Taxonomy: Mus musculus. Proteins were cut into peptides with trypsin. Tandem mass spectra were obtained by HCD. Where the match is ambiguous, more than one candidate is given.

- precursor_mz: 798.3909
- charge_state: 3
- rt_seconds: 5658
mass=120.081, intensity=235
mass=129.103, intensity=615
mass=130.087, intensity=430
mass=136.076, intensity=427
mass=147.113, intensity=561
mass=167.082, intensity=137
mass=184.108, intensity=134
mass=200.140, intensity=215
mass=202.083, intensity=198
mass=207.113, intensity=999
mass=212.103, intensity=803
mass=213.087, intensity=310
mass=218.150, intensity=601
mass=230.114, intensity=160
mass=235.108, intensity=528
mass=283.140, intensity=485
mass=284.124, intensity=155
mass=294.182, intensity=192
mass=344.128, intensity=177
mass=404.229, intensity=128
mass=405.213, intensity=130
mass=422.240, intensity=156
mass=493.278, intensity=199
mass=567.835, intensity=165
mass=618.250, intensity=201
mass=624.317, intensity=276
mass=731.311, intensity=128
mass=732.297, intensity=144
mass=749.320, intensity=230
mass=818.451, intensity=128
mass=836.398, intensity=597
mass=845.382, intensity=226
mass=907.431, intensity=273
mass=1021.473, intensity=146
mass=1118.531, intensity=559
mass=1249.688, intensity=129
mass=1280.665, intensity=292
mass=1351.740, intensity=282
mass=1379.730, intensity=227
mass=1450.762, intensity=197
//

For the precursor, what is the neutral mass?
Taking the proton mass 1.00728 off the m/z and then multiplying by 3 gives 2392.151 Da.

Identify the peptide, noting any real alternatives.
* QTAGNYNLSNVLPNAPDMAQFK	99%

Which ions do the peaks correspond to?
120.08	immonium F
129.10	y1-H2O
130.09	y1-NH3
136.08	immonium Y
147.11	y1
202.08	int(SN)
212.10	b2-H2O
213.09	b2-NH3
230.11	b2
283.14	b3-H2O
284.12	b3-NH3
294.18	y2
344.13	int(PDM)
404.23	y3-H2O
405.21	y3-NH3
422.24	y3
493.28	y4
618.25	b6-NH3
624.32	y5
731.31	b7-H2O
732.30	b7-NH3
749.32	b7
836.40	y7
845.38	b8-NH3
907.43	y8
1021.47	y9
1118.53	y10

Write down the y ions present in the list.
y1, y2, y3, y4, y5, y7, y8, y9 and y10.

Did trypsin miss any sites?
None present.